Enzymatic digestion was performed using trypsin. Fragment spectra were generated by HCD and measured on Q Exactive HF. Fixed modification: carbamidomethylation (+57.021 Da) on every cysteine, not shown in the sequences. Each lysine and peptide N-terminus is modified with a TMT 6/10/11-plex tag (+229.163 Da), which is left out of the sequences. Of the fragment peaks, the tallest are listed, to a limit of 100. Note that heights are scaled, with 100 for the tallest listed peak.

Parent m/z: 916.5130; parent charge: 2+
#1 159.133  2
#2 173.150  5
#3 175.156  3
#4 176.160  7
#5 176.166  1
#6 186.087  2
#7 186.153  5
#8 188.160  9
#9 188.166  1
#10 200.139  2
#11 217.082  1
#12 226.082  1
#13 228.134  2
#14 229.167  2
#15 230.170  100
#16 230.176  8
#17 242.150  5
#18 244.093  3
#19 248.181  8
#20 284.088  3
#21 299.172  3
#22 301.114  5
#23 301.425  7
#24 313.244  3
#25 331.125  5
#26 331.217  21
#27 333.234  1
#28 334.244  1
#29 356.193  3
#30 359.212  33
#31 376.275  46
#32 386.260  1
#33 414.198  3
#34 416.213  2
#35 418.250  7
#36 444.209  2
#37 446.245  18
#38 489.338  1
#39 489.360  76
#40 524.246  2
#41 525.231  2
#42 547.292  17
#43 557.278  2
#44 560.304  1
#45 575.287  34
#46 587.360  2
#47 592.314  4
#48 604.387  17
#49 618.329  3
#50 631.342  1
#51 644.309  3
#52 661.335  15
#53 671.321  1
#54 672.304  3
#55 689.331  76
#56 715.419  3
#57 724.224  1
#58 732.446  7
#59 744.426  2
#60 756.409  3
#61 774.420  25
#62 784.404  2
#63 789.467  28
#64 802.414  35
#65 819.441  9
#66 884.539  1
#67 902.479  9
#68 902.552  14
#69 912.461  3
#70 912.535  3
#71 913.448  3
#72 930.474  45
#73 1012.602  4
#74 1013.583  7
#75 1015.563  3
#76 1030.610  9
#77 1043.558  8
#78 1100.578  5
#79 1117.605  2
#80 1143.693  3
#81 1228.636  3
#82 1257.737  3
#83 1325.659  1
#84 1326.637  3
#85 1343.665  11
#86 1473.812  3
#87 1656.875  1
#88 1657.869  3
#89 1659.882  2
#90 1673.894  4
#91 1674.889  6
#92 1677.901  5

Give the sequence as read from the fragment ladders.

The uncharged mass of the precursor at m/z 916.5130 (2+) is 1831.011 Da.

y ladder, starting at 19.018 for water plus a proton, read from the C-terminus:
y1 376.275: +357.257 = K(+229.16)
y2 489.360: +113.085 = L/I
y3 604.387: +115.027 = D
y4 732.446: +128.059 = Q
y5 789.467: +57.021 = G
y6 902.552: +113.085 = L/I
y7 1030.610: +128.058 = Q
y8 1143.693: +113.083 = L/I
y9 1257.737: +114.044 = N
y11 1473.812: +216.075 = a mass that would fit D + T, or E + S
The last y ion falls 358.21 short of MH+, which corresponds to E with the terminal +229.16

The b-ion series, read from the N-terminus, with a start of 1.007 (one proton):
b1 359.212: +358.205 = E with the terminal +229.16
b2 446.245: +87.033 = S
b3 575.287: +129.042 = E
b4 689.331: +114.044 = N
b5 802.414: +113.083 = L/I
b6 930.474: +128.060 = Q
b7 1043.558: +113.084 = L/I
b8 1100.578: +57.020 = G
b9 1228.636: +128.058 = Q
b10 1343.665: +115.029 = D
Gap from the last b ion to MH+ - H2O: 470.34 = a mass that would fit K(+229.16) + L/I

With a calculated mass of 1831.009 Da, ESENIQLGQDLK is the matched peptide. These steps cannot tell L from I.

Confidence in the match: firm
Explained peaks:
186.09,internal-GQ
200.14,internal-NI-28
217.08,internal-SE
226.08,internal-EN-18
228.13,internal-NI
230.17,cleaved tag
242.15,internal-IQ
244.09,internal-EN
299.17,internal-QLG
301.11,internal-GQD
331.13,internal-SEN
331.22,a1
356.19,internal-NIQ
359.21,b1
376.28,y1
414.20,internal-LGQD
418.25,a2
444.21,internal-SENI
446.25,b2
489.36,y2
547.29,a3
557.28,b3-18
575.29,b3
587.36,y3-17
604.39,y3
661.34,a4
671.32,b4-18
672.30,b4-17
689.33,b4
715.42,y4-17
732.45,y4
774.42,a5
784.40,b5-18
789.47,y5
802.41,b5
884.54,y6-18
902.48,a6
902.55,y6
912.46,b6-18
913.45,b6-17
930.47,b6
1012.60,y7-18
1013.58,y7-17
1015.56,a7
1030.61,y7
1043.56,b7
1100.58,b8
1143.69,y8
1228.64,b9
1257.74,y9
1325.66,b10-18
1326.64,b10-17
1343.67,b10
1473.81,y11